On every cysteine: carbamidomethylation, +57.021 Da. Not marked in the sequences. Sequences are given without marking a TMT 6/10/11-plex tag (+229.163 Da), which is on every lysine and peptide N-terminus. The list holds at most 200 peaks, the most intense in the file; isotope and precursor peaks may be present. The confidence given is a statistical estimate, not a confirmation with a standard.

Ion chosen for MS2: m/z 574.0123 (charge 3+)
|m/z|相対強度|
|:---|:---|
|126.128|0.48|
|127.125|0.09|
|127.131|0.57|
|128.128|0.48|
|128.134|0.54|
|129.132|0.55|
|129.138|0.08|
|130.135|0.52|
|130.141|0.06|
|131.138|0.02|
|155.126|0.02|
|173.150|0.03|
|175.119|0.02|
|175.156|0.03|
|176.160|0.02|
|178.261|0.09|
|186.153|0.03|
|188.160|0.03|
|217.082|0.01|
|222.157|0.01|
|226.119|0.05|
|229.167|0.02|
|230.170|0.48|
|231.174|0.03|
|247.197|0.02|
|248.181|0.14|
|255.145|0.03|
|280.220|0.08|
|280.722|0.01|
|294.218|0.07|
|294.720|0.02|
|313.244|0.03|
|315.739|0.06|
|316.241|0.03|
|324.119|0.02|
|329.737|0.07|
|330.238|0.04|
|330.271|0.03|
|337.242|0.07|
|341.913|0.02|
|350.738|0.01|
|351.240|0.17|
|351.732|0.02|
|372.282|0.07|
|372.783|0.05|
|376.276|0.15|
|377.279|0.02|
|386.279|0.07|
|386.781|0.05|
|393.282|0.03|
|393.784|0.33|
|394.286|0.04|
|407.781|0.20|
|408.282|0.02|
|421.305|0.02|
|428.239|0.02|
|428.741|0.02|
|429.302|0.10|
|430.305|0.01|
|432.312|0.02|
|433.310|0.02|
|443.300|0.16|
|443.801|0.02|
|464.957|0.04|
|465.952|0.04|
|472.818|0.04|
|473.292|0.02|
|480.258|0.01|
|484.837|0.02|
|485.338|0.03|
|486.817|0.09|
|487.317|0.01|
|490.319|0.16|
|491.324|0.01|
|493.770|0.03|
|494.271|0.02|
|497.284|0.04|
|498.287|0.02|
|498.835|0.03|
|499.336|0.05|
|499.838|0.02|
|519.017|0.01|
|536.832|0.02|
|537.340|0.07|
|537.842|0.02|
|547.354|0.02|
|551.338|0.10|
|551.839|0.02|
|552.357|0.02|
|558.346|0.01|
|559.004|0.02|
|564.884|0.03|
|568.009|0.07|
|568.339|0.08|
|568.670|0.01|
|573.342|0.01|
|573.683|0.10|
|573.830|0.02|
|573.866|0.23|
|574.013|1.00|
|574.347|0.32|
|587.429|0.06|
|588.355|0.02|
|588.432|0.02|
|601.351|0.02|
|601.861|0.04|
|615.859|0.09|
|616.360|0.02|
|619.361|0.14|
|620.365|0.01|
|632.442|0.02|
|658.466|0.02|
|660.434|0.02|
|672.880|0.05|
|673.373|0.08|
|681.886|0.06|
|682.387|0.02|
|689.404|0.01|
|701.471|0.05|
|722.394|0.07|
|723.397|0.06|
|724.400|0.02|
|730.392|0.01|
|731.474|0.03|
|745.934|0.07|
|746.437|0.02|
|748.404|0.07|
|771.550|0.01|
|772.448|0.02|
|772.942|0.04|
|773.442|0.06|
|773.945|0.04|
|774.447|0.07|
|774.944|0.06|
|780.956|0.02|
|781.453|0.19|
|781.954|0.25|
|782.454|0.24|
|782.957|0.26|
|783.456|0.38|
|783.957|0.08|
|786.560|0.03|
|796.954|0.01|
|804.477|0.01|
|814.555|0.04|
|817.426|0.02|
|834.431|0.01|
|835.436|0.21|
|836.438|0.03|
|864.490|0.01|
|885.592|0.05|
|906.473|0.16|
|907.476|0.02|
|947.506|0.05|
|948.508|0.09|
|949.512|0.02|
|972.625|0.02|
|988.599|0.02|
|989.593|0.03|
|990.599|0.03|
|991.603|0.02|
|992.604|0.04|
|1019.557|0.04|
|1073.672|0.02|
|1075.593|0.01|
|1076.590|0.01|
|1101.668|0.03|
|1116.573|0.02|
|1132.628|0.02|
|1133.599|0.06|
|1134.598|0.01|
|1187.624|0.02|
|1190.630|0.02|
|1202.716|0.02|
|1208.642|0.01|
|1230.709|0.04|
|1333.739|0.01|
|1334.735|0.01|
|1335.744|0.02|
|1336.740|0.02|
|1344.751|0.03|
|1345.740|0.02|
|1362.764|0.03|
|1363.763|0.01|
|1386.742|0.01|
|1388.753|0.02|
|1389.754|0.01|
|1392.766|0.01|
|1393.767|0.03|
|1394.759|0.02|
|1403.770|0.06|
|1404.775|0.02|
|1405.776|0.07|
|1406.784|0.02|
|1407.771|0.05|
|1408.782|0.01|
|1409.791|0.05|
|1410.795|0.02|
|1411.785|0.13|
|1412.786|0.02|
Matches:
1. KNLASEENK: 99%
Chemical formula: C66[13C]12H133N16[15N]3O23 | Monoisotopic mass: 1719.0135 Da | Precursor error: +0.9 ppm | Cleavages seen: 8 of 8 | Source protein: Structural maintenance of chromosomes protein (Smc2, A0A9J7JAN7) | Taxon: Cricetulus griseus | Precursor neutral mass: 1719.015 Da
Ion assignments: 376.276 = y1 | 490.319 = y2 | 619.361 = y3 | 748.404 = y4 | 835.436 = y5 | 906.473 = y6 | 1019.557 = y7 | 1133.599 = y8 | 587.429 = b1 | 294.218 = b1(2+) | 701.471 = b2 | 351.240 = b2(2+) | 814.555 = b3 | 407.781 = b3(2+) | 885.592 = b4 | 443.300 = b4(2+) | 972.625 = b5 | 486.817 = b5(2+) | 1101.668 = b6 | 551.338 = b6(2+) | 1230.709 = b7 | 615.859 = b7(2+) | 1344.751 = b8 | 672.880 = b8(2+) | 473.292 = y2-NH3 | 601.351 = y3-H2O | 730.392 = y4-H2O | 817.426 = y5-H2O | 1116.573 = y8-NH3 | 786.560 = a3 | 1073.672 = a6 | 1202.716 = a7 | 568.009 = precursor-H2O(3+) | 568.339 = precursor-NH3(3+) | 574.013 = precursor(3+) | 230.170 = tag ion | 126.128 = reporter | 127.125 = reporter | 127.131 = reporter | 128.128 = reporter | 128.134 = reporter | 129.132 = reporter | 129.138 = reporter | 130.135 = reporter | 130.141 = reporter | 131.138 = reporter | 231.174 = tag ion M+1 | 294.720 = b1(2+) M+1 | 377.279 = y1 M+1 | 408.282 = b3(2+) M+1 | 443.801 = b4(2+) M+1 | 487.317 = b5(2+) M+1 | 491.324 = y2 M+1 | 551.839 = b6(2+) M+1 | 568.670 = precursor-NH3(3+) M+1 | 574.347 = precursor(3+) M+1 | 588.432 = b1 M+1 | 616.360 = b7(2+) M+1 | 620.365 = y3 M+1 | 836.438 = y5 M+1 | 907.476 = y6 M+1 | 1134.598 = y8 M+1

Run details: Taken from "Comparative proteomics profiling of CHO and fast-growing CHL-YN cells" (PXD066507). The sample analysed here came from Cricetulus griseus. Recorded for this sample: tmt channels: CHO-K1-IgG cells, CHL-YN-IgG cells, lung tissue (triplicates); fraction: 12. Proteolysis was carried out with trypsin. Measured on Orbitrap Fusion Lumos (HCD).